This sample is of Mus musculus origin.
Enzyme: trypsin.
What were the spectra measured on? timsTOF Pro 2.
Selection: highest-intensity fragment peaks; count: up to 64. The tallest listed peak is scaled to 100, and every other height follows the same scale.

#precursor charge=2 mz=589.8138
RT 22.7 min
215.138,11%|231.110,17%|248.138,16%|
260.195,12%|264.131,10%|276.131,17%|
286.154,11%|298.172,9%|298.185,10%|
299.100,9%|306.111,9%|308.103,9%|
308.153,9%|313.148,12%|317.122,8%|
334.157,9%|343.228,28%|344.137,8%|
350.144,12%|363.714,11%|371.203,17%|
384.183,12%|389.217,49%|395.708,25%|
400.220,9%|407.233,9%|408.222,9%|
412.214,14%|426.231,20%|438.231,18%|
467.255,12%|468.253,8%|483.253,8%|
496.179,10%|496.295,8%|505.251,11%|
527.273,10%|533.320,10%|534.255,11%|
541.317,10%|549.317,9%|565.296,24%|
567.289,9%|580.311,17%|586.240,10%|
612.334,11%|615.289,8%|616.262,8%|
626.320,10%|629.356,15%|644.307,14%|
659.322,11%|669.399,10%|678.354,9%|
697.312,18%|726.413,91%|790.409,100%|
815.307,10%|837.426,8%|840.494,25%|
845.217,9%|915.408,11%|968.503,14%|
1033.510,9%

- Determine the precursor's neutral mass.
  1177.613 Da; that is (m/z − 1.00728) times 2.

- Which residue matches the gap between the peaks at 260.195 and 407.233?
  A difference of 147.038 is observed; it matches methionine (M) with oxidation, residue mass 147.035.

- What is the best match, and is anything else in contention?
  QFLPQSAM(ox)LK
How sure: firm, 99%

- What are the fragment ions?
  a_2 = 248.138, y_2 = 260.195, b_2 = 276.131, internal SAM(ox) = 306.111, internal PQS = 313.148, b_3-H2O = 371.203, internal PQSA = 384.183, b_3 = 389.217, y_7^2 = 395.708, y_3 = 407.233, internal LPQS = 426.231, b_4-H2O = 468.253, y_5 = 565.296, y_6-CH4SO = 629.356, internal PQSAM(ox)L = 644.307, y_7-CH4SO = 726.413, y_7 = 790.409